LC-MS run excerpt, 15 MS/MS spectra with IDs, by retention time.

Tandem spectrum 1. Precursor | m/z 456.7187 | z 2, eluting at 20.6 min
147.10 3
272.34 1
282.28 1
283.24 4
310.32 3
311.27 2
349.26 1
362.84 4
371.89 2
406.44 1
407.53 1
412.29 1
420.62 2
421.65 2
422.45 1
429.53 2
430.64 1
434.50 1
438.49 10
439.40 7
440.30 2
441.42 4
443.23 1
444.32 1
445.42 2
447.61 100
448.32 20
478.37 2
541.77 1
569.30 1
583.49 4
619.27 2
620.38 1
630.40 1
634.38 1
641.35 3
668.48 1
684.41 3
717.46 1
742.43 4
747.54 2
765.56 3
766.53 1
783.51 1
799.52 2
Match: LGTYESDK
Posterior probability: 99%
Formula: C39H61N9O16; Intensity explained: 53%; Bond coverage: 4 of 7; Neutral mass: 911.423 Da
Interpreted peaks: 447.61 -> precursor-H2O(2+) | 362.84 -> y6-H2O(2+) | 742.43 -> y6 | 641.35 -> y5 | 147.10 -> y1 | 799.52 -> y7

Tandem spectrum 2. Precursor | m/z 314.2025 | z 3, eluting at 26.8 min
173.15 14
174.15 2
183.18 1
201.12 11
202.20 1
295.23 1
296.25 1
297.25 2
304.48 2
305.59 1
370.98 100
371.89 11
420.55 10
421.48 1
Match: TVVQLKPR
Posterior probability: 90%
Formula: C42H77N13O11; Intensity explained: 85%; Bond coverage: 2 of 7; Neutral mass: 939.586 Da
Interpreted peaks: 370.98 -> y6(2+) | 173.15 -> a2 | 201.12 -> b2 | 420.55 -> y7(2+)

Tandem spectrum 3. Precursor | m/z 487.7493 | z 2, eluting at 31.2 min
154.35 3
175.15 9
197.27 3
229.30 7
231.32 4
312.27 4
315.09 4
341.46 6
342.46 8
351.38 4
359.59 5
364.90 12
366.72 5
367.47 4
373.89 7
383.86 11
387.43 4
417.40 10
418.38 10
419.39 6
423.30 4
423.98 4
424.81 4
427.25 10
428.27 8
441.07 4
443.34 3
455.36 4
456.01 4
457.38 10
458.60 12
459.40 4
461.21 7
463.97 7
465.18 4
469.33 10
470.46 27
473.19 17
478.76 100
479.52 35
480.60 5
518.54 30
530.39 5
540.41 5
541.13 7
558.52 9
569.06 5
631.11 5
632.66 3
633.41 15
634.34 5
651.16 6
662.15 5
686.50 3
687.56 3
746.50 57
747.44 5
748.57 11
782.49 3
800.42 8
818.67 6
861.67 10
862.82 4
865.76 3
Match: IDLDTGANR
Posterior probability: 99%
Formula: C39H67N13O16; Intensity explained: 49%; Bond coverage: 7 of 8; Neutral mass: 973.484 Da
Interpreted peaks: 478.76 -> precursor-H2O(2+) | 746.50 -> y7 | 518.54 -> y5 | 633.41 -> y6 | 364.90 -> y7-H2O(2+) | 457.38 -> b4 | 417.40 -> y4 | 861.67 -> y8 | 558.52 -> b5 | 175.15 -> y1 | 800.42 -> b8 | 229.30 -> b2 | 634.34 -> y6 M+1 | 540.41 -> b5-H2O | 747.44 -> y7 M+1 | 862.82 -> y8 M+1 | 686.50 -> b7 | 782.49 -> b8-H2O

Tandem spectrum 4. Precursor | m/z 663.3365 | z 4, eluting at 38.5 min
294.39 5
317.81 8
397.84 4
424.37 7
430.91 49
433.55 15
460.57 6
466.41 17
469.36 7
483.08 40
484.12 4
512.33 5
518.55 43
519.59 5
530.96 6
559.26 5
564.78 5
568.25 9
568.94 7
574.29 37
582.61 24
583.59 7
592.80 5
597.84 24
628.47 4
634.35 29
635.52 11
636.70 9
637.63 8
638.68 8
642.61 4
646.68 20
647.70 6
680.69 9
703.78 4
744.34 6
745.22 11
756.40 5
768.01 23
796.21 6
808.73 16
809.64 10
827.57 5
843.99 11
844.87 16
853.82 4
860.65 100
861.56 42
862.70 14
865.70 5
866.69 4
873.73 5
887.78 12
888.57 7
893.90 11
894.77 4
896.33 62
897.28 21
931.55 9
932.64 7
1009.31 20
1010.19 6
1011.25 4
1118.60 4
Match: VLRPQVTAVAQQNQGEAPEPQDM(ox)K
Posterior probability: 99%
Formula: C111H184N34O39S; Intensity explained: 58%; Bond coverage: 12 of 23; Neutral mass: 2649.317 Da
Interpreted peaks: 860.65 -> b16(2+) or y7 | 896.33 -> b17(2+) | 430.91 -> y7(2+) | 518.55 -> b10(2+) | 483.08 -> b9(2+) | 634.35 -> y5 | 582.61 -> b11(2+) | 646.68 -> b12(2+) | 1009.31 -> b19(2+) | 466.41 -> b4 | 808.73 -> y14(2+) | 433.55 -> b8(2+) | 893.90 -> y16(2+) | 843.99 -> y15(2+) | 635.52 -> y5 M+1 | 931.55 -> y8 | 680.69 -> y12(2+) | 317.81 -> y5(2+) | 932.64 -> y8 M+1 | 744.34 -> y13(2+) | 796.21 -> b15(2+) | 294.39 -> y2 | 865.70 -> b8 | 397.84 -> b7(2+)

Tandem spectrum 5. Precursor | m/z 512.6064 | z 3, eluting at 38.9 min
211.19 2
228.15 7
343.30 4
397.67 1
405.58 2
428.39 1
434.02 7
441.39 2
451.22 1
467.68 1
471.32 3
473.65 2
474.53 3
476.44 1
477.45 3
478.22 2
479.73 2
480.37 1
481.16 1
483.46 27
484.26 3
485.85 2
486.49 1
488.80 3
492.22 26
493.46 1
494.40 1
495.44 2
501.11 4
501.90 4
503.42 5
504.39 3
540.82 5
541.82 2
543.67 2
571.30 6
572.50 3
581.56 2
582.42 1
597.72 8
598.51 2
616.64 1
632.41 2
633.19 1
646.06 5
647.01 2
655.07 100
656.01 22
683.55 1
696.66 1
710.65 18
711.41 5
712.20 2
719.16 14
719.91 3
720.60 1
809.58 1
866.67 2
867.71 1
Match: VQDIDVGPTHVVEK
Posterior probability: 99%
Formula: C67H110N18O23; Intensity explained: 51%; Bond coverage: 8 of 13; Neutral mass: 1534.797 Da
Interpreted peaks: 655.07 -> y12(2+) | 483.46 -> y9(2+) | 719.16 -> y13(2+) | 434.02 -> y8(2+) | 228.15 -> b2 | 571.30 -> b5 | 540.82 -> y10(2+) | 343.30 -> b3 | 211.19 -> b2-NH3 | 581.56 -> b11(2+) | 405.58 -> y7(2+)

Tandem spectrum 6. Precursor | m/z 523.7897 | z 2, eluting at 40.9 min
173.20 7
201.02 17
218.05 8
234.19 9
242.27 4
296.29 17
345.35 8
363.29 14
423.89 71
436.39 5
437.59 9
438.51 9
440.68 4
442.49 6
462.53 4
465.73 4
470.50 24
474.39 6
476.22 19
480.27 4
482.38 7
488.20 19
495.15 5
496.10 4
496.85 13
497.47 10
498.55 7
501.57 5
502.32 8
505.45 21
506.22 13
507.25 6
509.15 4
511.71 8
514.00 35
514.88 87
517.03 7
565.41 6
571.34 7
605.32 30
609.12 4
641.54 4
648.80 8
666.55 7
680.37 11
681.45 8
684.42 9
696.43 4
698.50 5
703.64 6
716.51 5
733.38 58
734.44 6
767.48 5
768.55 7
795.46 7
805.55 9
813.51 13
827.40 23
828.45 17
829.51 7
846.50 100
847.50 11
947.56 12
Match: VTIQEIESK
Posterior probability: 99%
Formula: C45H79N11O17; Intensity explained: 56%; Bond coverage: 7 of 8; Neutral mass: 1045.565 Da
Interpreted peaks: 846.50 -> y7 | 514.88 -> precursor-H2O(2+) | 423.89 -> y7(2+) | 733.38 -> y6 | 605.32 -> y5 | 476.22 -> y4 | 296.29 -> b3-H2O | 201.02 -> b2 | 363.29 -> y3 | 813.51 -> b7 | 947.56 -> y8 | 847.50 -> y7 M+1 | 684.42 -> b6 | 234.19 -> y2 | 795.46 -> b7-H2O | 173.20 -> a2 | 666.55 -> b6-H2O | 571.34 -> b5 | 734.44 -> y6 M+1 | 474.39 -> y8(2+)

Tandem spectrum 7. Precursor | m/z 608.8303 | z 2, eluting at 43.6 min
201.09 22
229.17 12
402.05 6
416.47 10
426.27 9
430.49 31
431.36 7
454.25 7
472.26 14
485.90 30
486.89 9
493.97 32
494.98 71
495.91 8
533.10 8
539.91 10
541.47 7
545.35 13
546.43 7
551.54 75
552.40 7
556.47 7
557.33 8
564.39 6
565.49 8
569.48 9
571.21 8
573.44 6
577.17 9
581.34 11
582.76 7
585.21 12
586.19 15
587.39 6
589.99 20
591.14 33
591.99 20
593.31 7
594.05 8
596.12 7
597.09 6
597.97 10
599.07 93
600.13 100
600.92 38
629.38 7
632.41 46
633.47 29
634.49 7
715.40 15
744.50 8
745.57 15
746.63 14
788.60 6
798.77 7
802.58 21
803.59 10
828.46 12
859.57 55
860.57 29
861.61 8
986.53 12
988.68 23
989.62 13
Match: DLEGGISELKR
Posterior probability: 99%
Formula: C51H89N15O19; Intensity explained: 50%; Bond coverage: 8 of 10; Neutral mass: 1215.646 Da
Interpreted peaks: 600.13 -> precursor-H2O(2+) | 551.54 -> y10(2+) | 494.98 -> y9(2+) | 859.57 -> y8 | 632.41 -> y5 | 430.49 -> y8(2+) | 860.57 -> y8 M+1 | 988.68 -> y9 | 201.09 -> a2 | 802.58 -> y7 | 745.57 -> y6 | 472.26 -> b5 | 545.35 -> y4 | 989.62 -> y9 M+1 | 229.17 -> b2 | 585.21 -> b6 | 803.59 -> y7 M+1 | 416.47 -> y3 | 557.33 -> a6 | 454.25 -> b5-H2O | 402.05 -> y7(2+)

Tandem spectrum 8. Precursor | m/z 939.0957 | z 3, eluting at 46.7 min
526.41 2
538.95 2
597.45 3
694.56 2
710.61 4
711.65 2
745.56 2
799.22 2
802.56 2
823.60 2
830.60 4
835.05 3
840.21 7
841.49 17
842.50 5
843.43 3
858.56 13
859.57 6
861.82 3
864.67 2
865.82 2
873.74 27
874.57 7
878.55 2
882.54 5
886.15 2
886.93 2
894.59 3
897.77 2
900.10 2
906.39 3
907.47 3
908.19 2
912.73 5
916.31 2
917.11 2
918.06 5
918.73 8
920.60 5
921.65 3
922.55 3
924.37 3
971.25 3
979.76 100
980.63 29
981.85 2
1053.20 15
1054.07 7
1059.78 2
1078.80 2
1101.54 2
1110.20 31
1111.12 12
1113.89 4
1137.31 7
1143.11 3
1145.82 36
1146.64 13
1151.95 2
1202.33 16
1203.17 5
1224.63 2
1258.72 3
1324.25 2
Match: VAELLANM(ox)PDPTQDEVRGDEEEGER
Posterior probability: 90%
Formula: C114H183N33O48S; Intensity explained: 57%; Bond coverage: 7 of 24; Neutral mass: 2814.265 Da
Interpreted peaks: 979.76 -> y17(2+) | 1145.82 -> y20(2+) | 1110.20 -> y19(2+) | 873.74 -> y15(2+) | 841.49 -> b8-NH3 | 1202.33 -> y21(2+) | 1053.20 -> y18(2+) | 858.56 -> b8 | 859.57 -> b8 M+1 | 842.50 -> b8-NH3 M+1 | 597.45 -> b6 | 1258.72 -> y22(2+) | 526.41 -> b5

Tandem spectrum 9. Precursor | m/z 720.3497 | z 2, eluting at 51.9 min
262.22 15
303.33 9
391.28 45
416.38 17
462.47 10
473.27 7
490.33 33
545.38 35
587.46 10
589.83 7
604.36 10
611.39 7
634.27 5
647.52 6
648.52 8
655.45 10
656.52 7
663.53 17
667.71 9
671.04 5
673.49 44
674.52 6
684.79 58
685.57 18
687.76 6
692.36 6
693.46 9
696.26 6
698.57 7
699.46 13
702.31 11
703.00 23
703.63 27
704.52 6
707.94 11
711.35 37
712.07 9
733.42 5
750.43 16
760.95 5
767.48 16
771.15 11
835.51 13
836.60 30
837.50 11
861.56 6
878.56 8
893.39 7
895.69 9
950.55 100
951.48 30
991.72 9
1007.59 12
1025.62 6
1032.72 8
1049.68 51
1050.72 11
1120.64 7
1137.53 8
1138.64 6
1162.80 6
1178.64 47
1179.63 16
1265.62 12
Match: NFEVNYQELQR
Posterior probability: 99%
Formula: C63H94N18O21; Intensity explained: 66%; Bond coverage: 10 of 10; Neutral mass: 1438.685 Da
Interpreted peaks: 950.55 -> y7 | 1049.68 -> y8 | 1178.64 -> y9 | 391.28 -> b3 | 673.49 -> y5 | 711.35 -> precursor-H2O(2+) | 545.38 -> y4 | 490.33 -> b4 | 951.48 -> y7 M+1 | 836.60 -> y6 | 663.53 -> y10(2+) | 416.38 -> y3 | 767.48 -> b6 | 1179.63 -> y9 M+1 | 750.43 -> b6-NH3 | 262.22 -> b2 | 1007.59 -> b8-NH3 | 1265.62 -> b10 | 1050.72 -> y8 M+1 | 837.50 -> y6 M+1 | 655.45 -> y5-H2O | 604.36 -> b5 | 303.33 -> y2 | 878.56 -> b7-NH3 | 1137.53 -> b9 | 1032.72 -> y8-NH3 | 589.83 -> y9(2+) | 1120.64 -> b9-NH3 | 473.27 -> b4-NH3 | 674.52 -> y5 M+1 | 1138.64 -> b9 M+1

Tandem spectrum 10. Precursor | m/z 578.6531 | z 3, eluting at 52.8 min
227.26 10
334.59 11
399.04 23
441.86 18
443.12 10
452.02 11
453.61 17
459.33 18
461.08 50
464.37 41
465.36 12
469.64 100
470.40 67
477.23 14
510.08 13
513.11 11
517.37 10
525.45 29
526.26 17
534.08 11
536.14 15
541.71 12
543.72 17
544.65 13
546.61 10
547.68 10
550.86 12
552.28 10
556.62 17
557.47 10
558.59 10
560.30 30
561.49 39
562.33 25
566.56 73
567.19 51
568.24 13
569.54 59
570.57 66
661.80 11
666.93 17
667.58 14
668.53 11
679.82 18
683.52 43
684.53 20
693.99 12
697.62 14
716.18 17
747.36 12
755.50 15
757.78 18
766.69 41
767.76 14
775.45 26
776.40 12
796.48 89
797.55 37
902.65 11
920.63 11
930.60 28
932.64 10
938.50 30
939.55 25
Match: ALGGELAAIPSSPQPTPK
Posterior probability: 99%
Formula: C77H128N20O25; Intensity explained: 29%; Bond coverage: 5 of 17; Neutral mass: 1732.937 Da
Interpreted peaks: 469.64 -> y9(2+) | 796.48 -> b9 | 570.57 -> y5 | 683.52 -> b8 | 797.55 -> b9 M+1 | 938.50 -> y9 | 775.45 -> y16(2+) | 399.04 -> b9(2+) | 684.53 -> b8 M+1 | 667.58 -> y6

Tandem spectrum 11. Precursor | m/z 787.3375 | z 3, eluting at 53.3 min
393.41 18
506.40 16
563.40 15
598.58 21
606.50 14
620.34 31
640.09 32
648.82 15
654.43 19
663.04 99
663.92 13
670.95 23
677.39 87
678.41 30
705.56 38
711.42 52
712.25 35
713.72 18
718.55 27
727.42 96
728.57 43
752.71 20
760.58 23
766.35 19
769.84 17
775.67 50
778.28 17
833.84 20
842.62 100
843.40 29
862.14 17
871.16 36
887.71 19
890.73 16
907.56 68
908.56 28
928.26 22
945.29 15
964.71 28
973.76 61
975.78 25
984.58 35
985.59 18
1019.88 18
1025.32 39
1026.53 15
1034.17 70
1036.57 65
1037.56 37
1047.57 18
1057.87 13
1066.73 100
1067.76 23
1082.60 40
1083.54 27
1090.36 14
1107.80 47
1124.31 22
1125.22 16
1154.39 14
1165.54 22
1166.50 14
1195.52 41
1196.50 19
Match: LDWGDDHDGALEEDDGGGLVM(ox)K
Posterior probability: 99%
Formula: C98H146N26O40S; Intensity explained: 67%; Bond coverage: 16 of 21; Neutral mass: 2358.991 Da
Interpreted peaks: 842.62 -> b15(2+) | 1066.73 -> y20(2+) | 663.04 -> b12(2+) | 727.42 -> b13(2+) | 677.39 -> y7 | 1034.17 -> b20(2+) | 907.56 -> y9 | 1036.57 -> y10 | 973.76 -> y19(2+) | 711.42 -> y20(3+) | 1107.80 -> b21(2+) | 1195.52 -> b11 | 1082.60 -> b10 | 1037.56 -> y10 M+1 | 871.16 -> b16(2+) | 984.58 -> b19(2+) | 640.09 -> y12(2+) | 620.34 -> y6 | 678.41 -> y7 M+1 | 908.56 -> y9 M+1 | 718.55 -> b13-H2O(2+) | 1083.54 -> b10 M+1 | 1165.54 -> y11 | 1124.31 -> y21(2+) | 928.26 -> b18(2+) | 598.58 -> b11(2+) | 887.71 -> y17(2+) | 1196.50 -> b11 M+1 | 393.41 -> y3 | 506.40 -> y4 | 563.40 -> y5 | 945.29 -> y18(2+) | 1166.50 -> y11 M+1

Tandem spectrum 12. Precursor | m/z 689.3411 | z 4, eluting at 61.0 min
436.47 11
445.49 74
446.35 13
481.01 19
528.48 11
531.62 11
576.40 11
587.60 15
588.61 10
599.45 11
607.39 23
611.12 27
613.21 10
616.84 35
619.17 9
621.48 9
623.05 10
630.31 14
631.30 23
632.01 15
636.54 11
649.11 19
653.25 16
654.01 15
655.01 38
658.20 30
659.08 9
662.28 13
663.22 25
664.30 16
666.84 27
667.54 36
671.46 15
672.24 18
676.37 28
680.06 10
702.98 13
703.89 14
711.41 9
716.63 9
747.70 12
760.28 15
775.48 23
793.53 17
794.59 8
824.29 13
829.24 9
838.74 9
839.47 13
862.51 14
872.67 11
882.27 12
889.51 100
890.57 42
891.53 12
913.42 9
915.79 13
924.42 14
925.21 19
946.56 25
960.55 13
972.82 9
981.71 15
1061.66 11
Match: LSSFATSVAEDQSVASLTAPQTEETGK
Posterior probability: 90%
Formula: C116H188N30O47; Intensity explained: 37%; Bond coverage: 10 of 26; Neutral mass: 2753.335 Da
Interpreted peaks: 889.51 -> y8 | 445.49 -> y8(2+) | 890.57 -> y8 M+1 | 676.37 -> b7-H2O | 666.84 -> y13(2+) | 607.39 -> b6 | 775.48 -> b8-H2O or y7-NH3 | 793.53 -> b8 | 981.71 -> y19(2+) | 760.28 -> y15(2+) | 824.29 -> y16(2+) | 960.55 -> y9 | 747.70 -> b15(2+) | 1061.66 -> y10 | 716.63 -> y14(2+) | 794.59 -> b8 M+1

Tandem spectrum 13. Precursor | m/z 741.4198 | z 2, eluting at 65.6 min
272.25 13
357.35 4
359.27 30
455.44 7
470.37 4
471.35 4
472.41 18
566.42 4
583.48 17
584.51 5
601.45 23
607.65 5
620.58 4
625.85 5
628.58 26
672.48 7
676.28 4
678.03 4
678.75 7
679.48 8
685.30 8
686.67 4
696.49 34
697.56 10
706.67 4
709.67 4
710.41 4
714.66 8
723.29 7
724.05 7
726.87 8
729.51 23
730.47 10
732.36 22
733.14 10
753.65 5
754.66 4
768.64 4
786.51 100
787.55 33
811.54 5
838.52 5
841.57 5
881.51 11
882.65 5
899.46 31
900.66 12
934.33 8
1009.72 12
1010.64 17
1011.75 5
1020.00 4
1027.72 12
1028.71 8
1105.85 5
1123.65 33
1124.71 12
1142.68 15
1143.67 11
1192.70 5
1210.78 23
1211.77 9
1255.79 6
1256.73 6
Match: LLLDQLGGAELSPR
Posterior probability: 99%
Formula: C65H112N18O21; Intensity explained: 79%; Bond coverage: 11 of 13; Neutral mass: 1480.825 Da
Interpreted peaks: 786.51 -> y8 | 696.49 -> b6 | 787.55 -> y8 M+1 | 1123.65 -> b11 | 899.46 -> y9 | 359.27 -> y3 | 628.58 -> y12(2+) | 1210.78 -> b12 | 601.45 -> y5 | 729.51 -> y7 | 732.36 -> precursor-H2O(2+) | 472.41 -> y4 | 1010.64 -> b10 | 583.48 -> b5 | 1142.68 -> y11 | 272.25 -> y2 | 1009.72 -> y10-H2O | 1027.72 -> y10 | 900.66 -> y9 M+1 | 881.51 -> b9 | 1143.67 -> y11 M+1 | 697.56 -> b6 M+1 | 730.47 -> y7 M+1 | 1211.77 -> b12 M+1 | 1028.71 -> y10 M+1 | 679.48 -> b6-NH3 | 672.48 -> y6 | 1255.79 -> y12 | 1105.85 -> b11-H2O | 1011.75 -> b10 M+1 | 1192.70 -> b12-H2O | 584.51 -> b5 M+1 | 753.65 -> b7 | 566.42 -> b5-NH3 | 768.64 -> y8-H2O

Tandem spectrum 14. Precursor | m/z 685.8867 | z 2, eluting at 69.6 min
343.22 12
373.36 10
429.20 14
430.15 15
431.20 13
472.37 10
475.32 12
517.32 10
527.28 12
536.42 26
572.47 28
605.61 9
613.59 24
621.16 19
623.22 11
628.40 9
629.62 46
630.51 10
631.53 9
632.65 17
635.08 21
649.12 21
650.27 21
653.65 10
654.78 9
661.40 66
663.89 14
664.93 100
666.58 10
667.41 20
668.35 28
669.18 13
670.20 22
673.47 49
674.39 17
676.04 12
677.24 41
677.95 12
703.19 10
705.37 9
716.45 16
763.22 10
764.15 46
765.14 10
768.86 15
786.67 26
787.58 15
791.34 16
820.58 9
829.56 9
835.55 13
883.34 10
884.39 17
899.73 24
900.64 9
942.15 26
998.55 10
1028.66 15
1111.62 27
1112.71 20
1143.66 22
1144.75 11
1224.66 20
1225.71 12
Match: LNDELLHYILK
Posterior probability: 99%
Formula: C64H103N15O18; Intensity explained: 38%; Bond coverage: 10 of 10; Neutral mass: 1369.759 Da
Interpreted peaks: 673.47 -> y5 | 629.62 -> y10(2+) | 677.24 -> precursor-H2O(2+) | 572.47 -> y9(2+) | 1111.62 -> b9 | 536.42 -> y4 | 786.67 -> y6 | 899.73 -> y7 | 1143.66 -> y9 | 1224.66 -> b10 | 1112.71 -> b9 M+1 | 674.39 -> y5 M+1 | 787.58 -> y6 M+1 | 1028.66 -> y8 | 835.55 -> b7 | 1225.71 -> b10 M+1 | 343.22 -> b3 | 1144.75 -> y9 M+1 | 998.55 -> b8 | 373.36 -> y3 | 472.37 -> b4 | 900.64 -> y7 M+1

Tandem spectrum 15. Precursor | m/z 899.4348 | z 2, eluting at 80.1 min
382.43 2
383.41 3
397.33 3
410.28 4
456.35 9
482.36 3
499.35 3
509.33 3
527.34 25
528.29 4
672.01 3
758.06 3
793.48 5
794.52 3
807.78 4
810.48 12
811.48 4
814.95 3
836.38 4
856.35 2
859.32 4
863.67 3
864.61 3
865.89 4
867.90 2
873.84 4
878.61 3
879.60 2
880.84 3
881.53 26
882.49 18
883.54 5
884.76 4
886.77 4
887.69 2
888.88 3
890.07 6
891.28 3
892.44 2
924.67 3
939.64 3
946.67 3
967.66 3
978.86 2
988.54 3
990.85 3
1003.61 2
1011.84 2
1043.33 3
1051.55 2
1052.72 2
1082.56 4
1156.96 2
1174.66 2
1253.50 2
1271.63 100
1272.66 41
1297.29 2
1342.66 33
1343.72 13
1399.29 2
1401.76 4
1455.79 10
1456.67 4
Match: GADVLAPWEDSFLSYK
Posterior probability: 90%
Formula: C84H120N18O26; Intensity explained: 61%; Bond coverage: 7 of 15; Neutral mass: 1796.855 Da
Interpreted peaks: 1271.63 -> y10 | 1272.66 -> y10 M+1 | 1342.66 -> y11 | 527.34 -> b6 | 1343.72 -> y11 M+1 | 810.48 -> b8 | 1455.79 -> y12 | 456.35 -> b5 | 811.48 -> b8 M+1 | 1456.67 -> y12 M+1 | 528.29 -> b6 M+1 | 1401.76 -> b13 | 509.33 -> b6-H2O | 499.35 -> a6 | 672.01 -> y11(2+) | 988.54 -> y8 | 397.33 -> y3 | 939.64 -> b9 | 1174.66 -> y9

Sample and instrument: Sample source (organism): Mus musculus. Sample details: run type: fraction series; material: brain; extract: whole proteome, in-gel tryptic digest; fraction: 1. The enzyme used for digestion was trypsin. The spectra come from LTQ Orbitrap, and fragmentation was by CID. Fragment tolerance: 0.5 m/z.